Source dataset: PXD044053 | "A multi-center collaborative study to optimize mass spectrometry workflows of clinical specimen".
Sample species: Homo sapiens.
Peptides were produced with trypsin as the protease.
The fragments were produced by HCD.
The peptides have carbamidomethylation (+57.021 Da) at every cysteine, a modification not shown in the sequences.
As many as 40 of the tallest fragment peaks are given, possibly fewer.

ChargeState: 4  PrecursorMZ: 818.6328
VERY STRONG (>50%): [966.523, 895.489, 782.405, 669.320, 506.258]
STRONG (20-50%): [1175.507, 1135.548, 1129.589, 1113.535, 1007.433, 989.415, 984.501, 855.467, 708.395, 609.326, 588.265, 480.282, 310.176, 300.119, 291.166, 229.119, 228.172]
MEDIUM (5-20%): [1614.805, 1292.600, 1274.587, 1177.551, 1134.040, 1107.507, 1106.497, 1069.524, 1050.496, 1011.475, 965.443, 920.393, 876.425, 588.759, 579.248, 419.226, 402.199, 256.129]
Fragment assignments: 669.320 -> y6, 782.405 -> y7, 506.258 -> y5, 966.523 -> y9, 895.489 -> y8, 291.166 -> y3, 1129.589 -> y10, 1175.507 -> b11-H2O, 989.415 -> b9-H2O, 588.265 -> b11-H2O^2+, 1007.433 -> b9, 229.119 -> internal VE, 920.393 -> b8, 419.226 -> y4, 1274.587 -> b12-H2O, 1107.507 -> b10 iso1, 402.199 -> y4-NH3, 1106.497 -> b10, 1292.600 -> b12
Assignment: SPHW(kyn)GSTYSVSVVETDYDQYALLYSQGSK, very weak, 35%